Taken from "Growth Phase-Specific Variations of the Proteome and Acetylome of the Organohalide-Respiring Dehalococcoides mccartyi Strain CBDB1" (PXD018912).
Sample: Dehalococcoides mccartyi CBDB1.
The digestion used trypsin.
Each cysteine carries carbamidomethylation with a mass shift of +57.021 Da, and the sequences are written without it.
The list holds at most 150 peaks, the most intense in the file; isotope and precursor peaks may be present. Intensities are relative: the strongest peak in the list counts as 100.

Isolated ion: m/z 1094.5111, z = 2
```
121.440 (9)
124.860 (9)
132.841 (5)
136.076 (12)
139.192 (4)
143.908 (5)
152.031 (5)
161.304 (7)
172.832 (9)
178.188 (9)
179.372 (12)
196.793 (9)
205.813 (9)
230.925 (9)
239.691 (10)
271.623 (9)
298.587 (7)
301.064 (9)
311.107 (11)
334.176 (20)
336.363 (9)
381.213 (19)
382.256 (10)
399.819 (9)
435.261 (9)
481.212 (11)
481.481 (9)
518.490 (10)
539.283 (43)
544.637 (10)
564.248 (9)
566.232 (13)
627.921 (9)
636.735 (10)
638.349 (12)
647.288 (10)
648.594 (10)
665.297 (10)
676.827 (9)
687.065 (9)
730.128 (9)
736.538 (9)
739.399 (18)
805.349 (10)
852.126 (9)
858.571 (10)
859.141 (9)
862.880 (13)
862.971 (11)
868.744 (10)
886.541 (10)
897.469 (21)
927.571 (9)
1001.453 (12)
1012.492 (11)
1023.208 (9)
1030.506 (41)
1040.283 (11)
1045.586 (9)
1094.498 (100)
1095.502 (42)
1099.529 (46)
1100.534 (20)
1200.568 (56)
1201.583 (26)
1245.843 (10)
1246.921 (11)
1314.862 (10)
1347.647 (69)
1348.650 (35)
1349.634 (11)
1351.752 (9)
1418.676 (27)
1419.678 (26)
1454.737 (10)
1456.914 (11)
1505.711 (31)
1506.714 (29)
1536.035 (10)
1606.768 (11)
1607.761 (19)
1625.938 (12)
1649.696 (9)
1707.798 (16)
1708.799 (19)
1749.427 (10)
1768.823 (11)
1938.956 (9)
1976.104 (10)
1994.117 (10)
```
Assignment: VAYM[Oxidation]TTSAFTSDGTTVGTSFK
Est. probability: 99%
Precursor mass error: +1.6 ppm; Share of listed intensity explained: 44%; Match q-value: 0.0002; Source protein: Conserved domain protein (cbdbA1368, A0A916NZY3); Residues: 812-832; Neutral mass: 2187.008 Da; Order not fixed by the main ion series: V1-Y3, G13-T14, G17-T18, S19-K21
Peak annotations: 136.076 = imm(Y), 311.107 = internal YM[Oxidation], 334.176 = b3, 381.213 = y3, 481.212 = b4, 539.283 = y5, 564.248 = b5-H2O, 638.349 = y6, 665.297 = b6-H2O, 739.399 = y7, 897.469 = y9, 1012.492 = y10, 1099.529 = y11, 1100.534 = y11 isotope, 1200.568 = y12, 1347.647 = y13, 1348.650 = y13 isotope, 1418.676 = y14, 1419.678 = y14 isotope, 1505.711 = y15, 1506.714 = y15 isotope, 1606.768 = y16, 1607.761 = y16 isotope, 1707.798 = y17, 1708.799 = y17 isotope